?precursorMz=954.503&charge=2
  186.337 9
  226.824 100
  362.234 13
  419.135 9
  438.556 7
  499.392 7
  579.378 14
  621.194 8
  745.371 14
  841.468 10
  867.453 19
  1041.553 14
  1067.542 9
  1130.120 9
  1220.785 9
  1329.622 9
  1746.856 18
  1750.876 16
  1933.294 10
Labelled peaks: 579.378 [y2], 841.468 [y4], 1041.553 [y6], 362.234 [b1], 867.453 [b5], 1067.542 [b7], 1329.622 [b9]
Peptide call: [TMTpro]-GSW[Trp->Kynurenin]LDAEFDQK[TMTpro] [very weak, 35%]; something unlisted [moderate, 65%]
Measured neutral mass: 1906.991 Da

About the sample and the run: The peptides result from digestion with trypsin. MS used: Orbitrap Fusion Lumos.